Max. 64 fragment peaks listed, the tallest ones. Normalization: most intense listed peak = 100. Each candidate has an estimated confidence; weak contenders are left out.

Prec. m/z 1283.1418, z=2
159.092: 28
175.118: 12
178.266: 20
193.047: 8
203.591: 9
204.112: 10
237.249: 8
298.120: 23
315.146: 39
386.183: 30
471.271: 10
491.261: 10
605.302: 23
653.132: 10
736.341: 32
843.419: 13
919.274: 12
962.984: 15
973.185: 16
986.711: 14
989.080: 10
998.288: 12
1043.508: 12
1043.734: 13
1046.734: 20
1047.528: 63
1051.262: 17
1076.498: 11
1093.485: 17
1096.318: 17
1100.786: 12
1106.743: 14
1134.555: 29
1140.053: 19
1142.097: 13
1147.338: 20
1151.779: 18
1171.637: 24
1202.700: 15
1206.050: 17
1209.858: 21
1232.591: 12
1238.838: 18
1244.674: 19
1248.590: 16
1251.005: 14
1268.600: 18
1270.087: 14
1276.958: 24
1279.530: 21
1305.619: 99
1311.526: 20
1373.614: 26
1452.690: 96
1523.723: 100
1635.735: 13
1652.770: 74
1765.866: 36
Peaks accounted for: {"159.092": "immonium W", "175.118": "y1", "298.120": "b2-17", "315.146": "b2", "386.183": "b3", "491.261": "y5", "605.302": "y6", "736.341": "y7", "1047.528": "y10", "1134.555": "y11", "1248.590": "y12", "1305.619": "y13", "1452.690": "y14", "1523.723": "y15", "1635.735": "y16-17", "1652.770": "y16", "1765.866": "y17"}
Suggested sequence: WQALSTLLEAFGNSPTIMNGSATR
Est. probability: 0.99
Chemical formula: C112H177N31O36S
Mass error: -0.1 ppm
Share of listed intensity explained: 53%
Bonds covered: 14 of 23
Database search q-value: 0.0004
Source protein: Unconventional myosin-XVIIIa (Myo18a, Q9JMH9)
Observed mass: 2564.269 Da
Residues the ladder does not order: W1-Q2, L4-L7, P15-I17, G20-T23

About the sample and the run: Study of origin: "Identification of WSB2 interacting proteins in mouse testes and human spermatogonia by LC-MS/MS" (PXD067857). Species listed for the study: Homo sapiens and Mus musculus. Sample details: material: testis lysate; treatment: control IgG pull-down. Proteins were proteolysed with trypsin. Measured on Orbitrap Fusion Lumos. Charge deconvolution was applied to those fragments whose charge was readable.